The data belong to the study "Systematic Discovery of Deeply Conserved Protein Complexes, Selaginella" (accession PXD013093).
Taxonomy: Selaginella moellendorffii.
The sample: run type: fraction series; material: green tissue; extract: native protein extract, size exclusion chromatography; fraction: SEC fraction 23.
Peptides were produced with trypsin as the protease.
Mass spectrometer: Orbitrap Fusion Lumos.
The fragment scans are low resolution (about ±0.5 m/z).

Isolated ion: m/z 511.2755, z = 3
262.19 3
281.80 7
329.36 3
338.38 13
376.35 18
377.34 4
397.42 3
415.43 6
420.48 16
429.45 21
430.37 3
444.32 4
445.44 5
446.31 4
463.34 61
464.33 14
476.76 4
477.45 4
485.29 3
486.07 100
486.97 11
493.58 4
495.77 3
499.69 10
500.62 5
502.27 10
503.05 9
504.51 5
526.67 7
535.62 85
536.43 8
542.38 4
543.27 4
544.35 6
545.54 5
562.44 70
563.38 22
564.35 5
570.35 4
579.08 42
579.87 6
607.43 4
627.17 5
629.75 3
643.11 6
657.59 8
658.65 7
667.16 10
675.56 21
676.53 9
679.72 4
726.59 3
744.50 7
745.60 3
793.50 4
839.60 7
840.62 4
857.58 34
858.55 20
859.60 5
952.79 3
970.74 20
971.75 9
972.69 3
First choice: AQQTLDSLLVSNSR [0.99]
Modifications: none | Chemical formula: C63H110N20O24 | Theoretical neutral mass: 1530.8002 Da | Mass error: +2.9 ppm | Matched intensity: 76% | Backbone bonds with an ion: 7 of 13 | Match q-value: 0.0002
Ion assignments: y3 (376.35), y4 (463.34), y5 (562.44), y6 (675.56), y6²⁺ (338.38), y12²⁺ (667.16), b5 (542.38), b7 (744.50), b8 (857.58), b9 (970.74), b9²⁺ (486.07), b10²⁺ (535.62), b11²⁺ (579.08), b8-H2O (839.60), b8-H2O²⁺ (420.48), b4 or b8²⁺ (429.45), b6 or y6-H2O (657.59), y3 M+1 (377.34), y4 M+1 (464.33), y5 M+1 (563.38), y6 M+1 (676.53), b7 M+1 (745.60), b8-H2O M+1 (840.62), b8 M+1 (858.55), b9 M+1 (971.75)